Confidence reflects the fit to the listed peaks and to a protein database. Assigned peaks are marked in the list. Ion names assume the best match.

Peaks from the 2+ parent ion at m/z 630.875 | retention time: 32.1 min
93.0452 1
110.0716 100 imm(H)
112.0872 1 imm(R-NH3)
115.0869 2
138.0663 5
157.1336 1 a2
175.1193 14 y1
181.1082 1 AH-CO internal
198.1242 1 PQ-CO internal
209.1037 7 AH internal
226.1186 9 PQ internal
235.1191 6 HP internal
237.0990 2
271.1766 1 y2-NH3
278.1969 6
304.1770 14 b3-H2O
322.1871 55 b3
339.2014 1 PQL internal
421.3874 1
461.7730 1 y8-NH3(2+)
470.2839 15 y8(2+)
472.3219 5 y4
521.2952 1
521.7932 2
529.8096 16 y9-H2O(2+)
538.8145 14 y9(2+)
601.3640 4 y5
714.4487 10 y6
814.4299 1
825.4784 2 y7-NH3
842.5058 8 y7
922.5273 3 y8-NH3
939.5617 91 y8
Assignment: LAHPQLEALLR
Confidence: 99%
PTMs: none | Elemental formula: C57H97N17O15 | Backbone bonds with an ion: 7 of 10 | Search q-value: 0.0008 | Neutral mass: 1259.735 Da | Order not shown by the fragments: L1-A2, A8-L10

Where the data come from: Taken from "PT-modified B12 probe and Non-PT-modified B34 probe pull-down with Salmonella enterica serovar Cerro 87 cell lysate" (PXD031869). Species: Salmonella enterica subsp. enterica serovar Cerro. Pull-down of proteins from Salmonella enterica serovar Cerro 87 lysate using biotinylated DNA probes with or without phosphorothioate (PT) modification. The design compares proteins bound to the PT-modified probe (B12) with those bound to the non-PT probe (B34), which has the same sequence. Sample conditions: strain: Cerro 87; material: cell lysate pull-down; medium: LB; treatment: PT-modified DNA probe B12 pull-down. Digestion enzyme: trypsin. Analysis was carried out on Q Exactive.